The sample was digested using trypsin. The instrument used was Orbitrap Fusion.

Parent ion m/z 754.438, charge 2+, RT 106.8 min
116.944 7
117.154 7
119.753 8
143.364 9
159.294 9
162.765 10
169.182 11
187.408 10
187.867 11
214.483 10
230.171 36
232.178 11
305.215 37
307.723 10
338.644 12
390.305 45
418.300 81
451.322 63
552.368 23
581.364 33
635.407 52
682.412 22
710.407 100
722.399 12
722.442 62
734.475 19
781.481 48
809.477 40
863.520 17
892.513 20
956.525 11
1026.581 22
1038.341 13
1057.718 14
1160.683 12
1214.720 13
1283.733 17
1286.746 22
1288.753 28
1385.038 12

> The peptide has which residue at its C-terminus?
K (lysine).

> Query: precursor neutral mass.
1506.861 Da = 2 × (m/z − 1.00728).

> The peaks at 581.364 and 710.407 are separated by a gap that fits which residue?
The separation is 129.043, consistent with glutamate (E) at residue mass 129.043.

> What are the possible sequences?
[+304.2071]-LYEVM[+15.9949]TK[+304.2071]
Certainty: confident, 99%

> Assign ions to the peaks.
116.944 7 ?
117.154 7 ?
119.753 8 ?
143.364 9 ?
159.294 9 ?
162.765 10 ?
169.182 11 ?
187.408 10 ?
187.867 11 ?
214.483 10 ?
230.171 36 ?
232.178 11 ?
305.215 37 cleaved tag
307.723 10 ?
338.644 12 ?
390.305 45 a1
418.300 81 b1
451.322 63 y1
552.368 23 y2
581.364 33 b2
635.407 52 y3-CH4SO
682.412 22 a3
710.407 100 b3
722.399 12 ?
722.442 62 precursor-CH4SO++
734.475 19 y4-CH4SO
781.481 48 a4
809.477 40 b4
863.520 17 y5-CH4SO
892.513 20 b5-CH4SO
956.525 11 ?
1026.581 22 y6-CH4SO
1038.341 13 ?
1057.718 14 ?
1160.683 12 ?
1214.720 13 ?
1283.733 17 ?
1286.746 22 ?
1288.753 28 ?
1385.038 12 ?

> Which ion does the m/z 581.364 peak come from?
For m/z 581.364, the assignment is b2: the first 2 residues (LY), charge 1+.